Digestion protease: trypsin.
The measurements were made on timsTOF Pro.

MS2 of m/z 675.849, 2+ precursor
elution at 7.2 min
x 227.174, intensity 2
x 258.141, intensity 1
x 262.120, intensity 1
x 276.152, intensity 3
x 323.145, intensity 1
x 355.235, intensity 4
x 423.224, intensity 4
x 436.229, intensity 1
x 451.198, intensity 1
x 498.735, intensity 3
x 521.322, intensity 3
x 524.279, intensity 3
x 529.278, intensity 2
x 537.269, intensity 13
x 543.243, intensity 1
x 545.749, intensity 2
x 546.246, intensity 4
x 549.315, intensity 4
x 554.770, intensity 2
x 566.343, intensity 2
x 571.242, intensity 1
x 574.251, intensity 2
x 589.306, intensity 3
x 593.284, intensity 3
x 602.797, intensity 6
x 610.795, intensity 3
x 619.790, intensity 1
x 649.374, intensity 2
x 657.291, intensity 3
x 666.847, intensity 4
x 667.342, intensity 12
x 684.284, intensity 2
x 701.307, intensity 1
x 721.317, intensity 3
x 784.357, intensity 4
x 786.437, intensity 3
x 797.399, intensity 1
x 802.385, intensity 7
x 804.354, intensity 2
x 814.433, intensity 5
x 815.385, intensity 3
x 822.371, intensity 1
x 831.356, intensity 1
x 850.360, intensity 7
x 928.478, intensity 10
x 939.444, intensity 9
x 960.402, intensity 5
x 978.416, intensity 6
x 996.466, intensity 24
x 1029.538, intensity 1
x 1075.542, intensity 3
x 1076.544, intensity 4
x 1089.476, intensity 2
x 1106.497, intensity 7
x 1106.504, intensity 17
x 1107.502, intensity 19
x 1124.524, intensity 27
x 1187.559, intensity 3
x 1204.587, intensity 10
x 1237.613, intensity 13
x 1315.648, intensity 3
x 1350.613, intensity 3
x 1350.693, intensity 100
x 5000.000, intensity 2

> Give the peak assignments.
276.152: y2 +EK
423.224: y3 +F
537.269: y4 +N
802.385: y6 +QH
939.444: y7 +H
996.466: y8 +G
498.735: y8²⁺
1124.524: y9 +Q
1237.613: y10 +L
227.174: b2 +LL
355.235: b3 +Q
549.315: b5 +GH
814.433: b7 +QH
928.478: b8 +N
1075.542: b9 +F
1204.587: b10 +E
602.797: b10²⁺
1106.504: y9-H2O
1107.502: y9-NH3
610.795: y10-NH3²⁺
797.399: b7-NH3
1187.559: b10-NH3
521.322: a5
786.437: a7
666.847: parent-H2O²⁺
667.342: parent-NH3²⁺
1350.693: parent
262.120: internal NF
323.145: internal QGH
436.229: internal LQGH

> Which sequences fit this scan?
LLQGHQHNFEK - very strong, 99%

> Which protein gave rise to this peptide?
Pyruvate kinase (XAT740_LOCUS15927, A0A814KNN7, Adineta ricciae), residues 264 to 274; number of other genes with the same peptide: 6.

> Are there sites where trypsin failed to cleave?
Missed sites: 0.

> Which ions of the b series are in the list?
b2, b3, b5, b7, b8, b9 and b10.